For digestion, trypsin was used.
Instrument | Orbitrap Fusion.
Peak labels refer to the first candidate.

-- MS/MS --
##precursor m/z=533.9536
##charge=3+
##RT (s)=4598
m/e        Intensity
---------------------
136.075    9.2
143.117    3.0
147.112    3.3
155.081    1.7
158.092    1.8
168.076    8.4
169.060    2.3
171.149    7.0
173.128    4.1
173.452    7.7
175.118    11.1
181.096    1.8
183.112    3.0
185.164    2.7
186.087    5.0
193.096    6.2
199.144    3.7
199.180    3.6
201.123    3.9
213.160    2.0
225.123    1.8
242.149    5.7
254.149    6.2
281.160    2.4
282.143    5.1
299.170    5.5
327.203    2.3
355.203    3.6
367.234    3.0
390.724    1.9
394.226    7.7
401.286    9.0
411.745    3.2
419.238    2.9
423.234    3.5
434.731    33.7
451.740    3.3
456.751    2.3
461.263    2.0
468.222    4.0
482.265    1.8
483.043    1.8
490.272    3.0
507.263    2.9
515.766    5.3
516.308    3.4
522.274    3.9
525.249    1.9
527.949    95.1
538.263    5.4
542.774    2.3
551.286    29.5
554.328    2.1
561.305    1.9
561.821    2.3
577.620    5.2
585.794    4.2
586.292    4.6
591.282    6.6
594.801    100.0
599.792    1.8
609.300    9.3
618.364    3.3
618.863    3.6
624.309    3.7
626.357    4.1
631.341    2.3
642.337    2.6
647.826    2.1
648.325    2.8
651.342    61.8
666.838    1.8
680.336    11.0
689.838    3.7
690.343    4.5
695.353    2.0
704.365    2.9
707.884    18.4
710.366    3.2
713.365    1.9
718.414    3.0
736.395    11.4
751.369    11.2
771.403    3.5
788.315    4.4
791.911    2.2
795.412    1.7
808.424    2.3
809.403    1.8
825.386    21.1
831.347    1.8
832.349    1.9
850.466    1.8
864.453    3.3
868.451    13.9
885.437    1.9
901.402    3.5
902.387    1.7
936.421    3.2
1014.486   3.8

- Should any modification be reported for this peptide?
  No modifications to list.

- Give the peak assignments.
  175.118 y1 +R, 401.286 y3 +II, 516.308 y4 +D, 631.341 y5 +D, 394.226 y6^2 +R, 451.740 y7^2 +D, 515.766 y8^2 +Q, 551.286 y9^2 +A, 594.801 y10^2 +S, 651.342 y11^2 +L, 707.884 y12^2 +I, 736.395 y13^2 +G, 186.087 b2 +QG, 299.170 b3 +I, 542.774 b10^2, 713.365 b13^2 +DII, 885.437 y7-17, 585.794 y10-18^2, 586.292 y10-17^2, 642.337 y11-18^2, 168.076 b2-18, 169.060 b2-17, 281.160 b3-18, 282.143 b3-17, 482.265 b5-17, 591.282 b11-18^2, 647.826 b12-18^2, 704.365 b13-18^2, 158.092 a2, 527.949 prec-18^3, 173.128 internal LS-28, 183.112 internal LS-18, 201.123 internal LS, 648.325 b12-18^2+i

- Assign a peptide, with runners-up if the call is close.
    QGILSAQDRDDIIR [almost certain, 99%]

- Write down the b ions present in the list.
  b2, b3, b10 and b13.

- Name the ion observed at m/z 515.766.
  That peak, m/z 515.766, is y8^2: the last 8 residues (QDRDDIIR), charge 2+.

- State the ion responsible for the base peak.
  m/z 594.801 = y10^2; the last 10 residues (SAQDRDDIIR), charge 2+.

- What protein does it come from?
  Argininosuccinate lyase (argH, A0ABV1DAP3, Enterocloster hominis), residues 47 to 60.